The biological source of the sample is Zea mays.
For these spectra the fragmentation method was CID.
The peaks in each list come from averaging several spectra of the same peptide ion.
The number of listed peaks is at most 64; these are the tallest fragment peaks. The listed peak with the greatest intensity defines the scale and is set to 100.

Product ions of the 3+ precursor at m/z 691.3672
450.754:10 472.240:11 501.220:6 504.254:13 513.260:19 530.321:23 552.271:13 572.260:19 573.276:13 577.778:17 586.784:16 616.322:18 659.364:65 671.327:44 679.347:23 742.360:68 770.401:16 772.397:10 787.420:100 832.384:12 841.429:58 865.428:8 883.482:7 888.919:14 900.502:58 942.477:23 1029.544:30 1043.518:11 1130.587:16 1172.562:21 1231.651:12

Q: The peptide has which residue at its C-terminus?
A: R (arginine).

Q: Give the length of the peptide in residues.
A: Residue count: 18.

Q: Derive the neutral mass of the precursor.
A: The calculation (m/z − 1.00728) × 3 returns 2071.080 Da.

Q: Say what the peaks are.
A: 450.754 y7++, 472.240 int(TEIQ), 501.220 b4, 513.260 b10-H2O++, 530.321 y4, 572.260 b5, 577.778 b11-H2O++, 586.784 b11++, 616.322 y10++, 659.364 y5, 671.327 b6, 742.360 b7, 787.420 y6, 841.429 b8, 883.482 y7-NH3, 900.502 y7, 942.477 b9, 1029.544 y8, 1043.518 b10, 1130.587 y9, 1172.562 b11

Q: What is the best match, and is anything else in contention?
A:
- DKQEAVAVTTEIQEEILR	99%